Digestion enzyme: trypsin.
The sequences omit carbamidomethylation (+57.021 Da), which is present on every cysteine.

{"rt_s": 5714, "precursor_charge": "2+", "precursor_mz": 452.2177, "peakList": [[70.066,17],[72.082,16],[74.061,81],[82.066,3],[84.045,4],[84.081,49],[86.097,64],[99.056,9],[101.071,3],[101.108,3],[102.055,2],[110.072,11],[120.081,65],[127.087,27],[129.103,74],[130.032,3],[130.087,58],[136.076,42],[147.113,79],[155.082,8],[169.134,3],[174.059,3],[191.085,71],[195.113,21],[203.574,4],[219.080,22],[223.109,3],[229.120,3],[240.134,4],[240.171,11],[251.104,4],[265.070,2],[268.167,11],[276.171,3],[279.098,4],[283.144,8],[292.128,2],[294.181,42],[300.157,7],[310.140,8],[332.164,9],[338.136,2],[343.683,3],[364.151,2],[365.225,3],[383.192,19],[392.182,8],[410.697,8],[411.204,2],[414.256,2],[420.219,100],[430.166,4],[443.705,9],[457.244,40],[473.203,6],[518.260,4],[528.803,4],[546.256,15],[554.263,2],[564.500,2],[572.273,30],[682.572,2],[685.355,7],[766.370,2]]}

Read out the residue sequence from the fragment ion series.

Precursor m/z 452.2177 at 2+ works out to 902.421 Da neutral mass.

y-ion ladder, read starting at the C-terminus, from H2O plus a proton (19.018):
y1 147.113: +128.095 = K
y2 294.181: +147.068 = F
y3 457.244: +163.063 = Y
y4 572.273: +115.029 = D
y5 685.355: +113.082 = L/I
Interval from the last y ion to the full peptide (MH+): 218.07 = possibly A + M(+15.99), or M + S

For the b series, read from the N-terminus and start from a proton (1.007):
b2 219.080: +218.073 = possibly A + M(+15.99), or M + S
b3 332.164: +113.084 = L/I

Partial sequence: (218.073 Da)LDYFK. Leu and Ile weigh the same, so both are written L.

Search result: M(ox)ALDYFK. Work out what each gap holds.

The gap of 218.073 is M(ox)A, calculated 218.073.
Total: 902.421 Da calculated, 902.421 Da from the precursor.

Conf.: 99%
Peak annotations:
| m/z | ion |
|---|---|
| 147.113 | y1 |
| 294.181 | y2 |
| 457.244 | y3 |
| 572.273 | y4 |
| 685.355 | y5 |
| 219.080 | b2 |
| 332.164 | b3 |
| 129.103 | y1-18 |
| 130.087 | y1-17 |
| 276.171 | y2-18 |
| 554.263 | y4-18 |
| 155.082 | b2-64 |
| 268.167 | b3-64 |
| 383.192 | b4-64 |
| 546.256 | b5-64 |
| 191.085 | a2 |
| 420.219 | precursor-64^2 |
| 443.705 | precursor-17^2 |
| 229.120 | int LD |
| 251.104 | int DY-28 |
| 279.098 | int DY |
| 300.157 | int ALD |
| 392.182 | int LDY |
| 84.081 | K-17 immonium |
| 86.097 | L/I immonium |
| 101.108 | K immonium |
| 120.081 | F immonium |
| 136.076 | Y immonium |